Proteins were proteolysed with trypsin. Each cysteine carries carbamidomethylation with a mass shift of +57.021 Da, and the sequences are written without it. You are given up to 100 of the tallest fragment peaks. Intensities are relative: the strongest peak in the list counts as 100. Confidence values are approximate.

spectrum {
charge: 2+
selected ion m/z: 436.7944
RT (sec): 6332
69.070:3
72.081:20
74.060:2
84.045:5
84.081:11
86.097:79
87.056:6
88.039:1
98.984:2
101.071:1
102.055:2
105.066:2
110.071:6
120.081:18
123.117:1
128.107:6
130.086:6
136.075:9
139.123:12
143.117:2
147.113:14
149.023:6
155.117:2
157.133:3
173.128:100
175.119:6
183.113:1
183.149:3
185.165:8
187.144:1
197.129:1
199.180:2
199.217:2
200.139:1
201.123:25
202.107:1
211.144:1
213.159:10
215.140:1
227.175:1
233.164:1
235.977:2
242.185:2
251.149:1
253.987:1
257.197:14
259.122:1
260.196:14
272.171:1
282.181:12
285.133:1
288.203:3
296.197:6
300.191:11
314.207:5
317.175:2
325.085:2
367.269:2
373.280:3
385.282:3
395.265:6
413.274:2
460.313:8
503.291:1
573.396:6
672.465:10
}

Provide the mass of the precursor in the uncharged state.
First m/z − 1.00728, then × 2: 871.574 Da.

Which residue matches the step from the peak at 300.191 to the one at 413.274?
The spacing comes out at 113.083. That corresponds to leucine or isoleucine (L/I), residue mass 113.084.

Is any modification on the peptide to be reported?
No reportable modification.

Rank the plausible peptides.
SIVLSILK
Match probability: 0.99

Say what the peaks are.
72.081 -> imm(V), 84.081 -> imm(K-NH3), 86.097 -> imm(L/I), 130.086 -> y(1)-NH3+, 147.113 -> y(1)+, 173.128 -> a(2)+, 183.113 -> b(2)-H2O+, 185.165 -> internal IV-CO, 199.180 -> internal IL-CO, 201.123 -> b(2)+, 213.159 -> internal IV, 227.175 -> internal IL, 242.185 -> y(2)-H2O+, 260.196 -> y(2)+, 282.181 -> b(3)-H2O+, 296.197 -> internal LSI-H2O, 300.191 -> b(3)+, 314.207 -> internal LSI, 373.280 -> y(3)+, 385.282 -> a(4)+, 395.265 -> b(4)-H2O+, 413.274 -> b(4)+, 460.313 -> y(4)+, 573.396 -> y(5)+, 672.465 -> y(6)+

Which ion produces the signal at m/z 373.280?
It is y(3)+ at m/z 373.280: the last 3 residues (ILK), charge 1+.

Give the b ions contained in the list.
b2, b3 and b4.

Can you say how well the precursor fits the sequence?
The theoretical m/z is 436.7944, which gives an error of 0.0 ppm.

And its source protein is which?
HATPase_c domain-containing protein (A0A5K4FAB9), residues 2564 to 2571.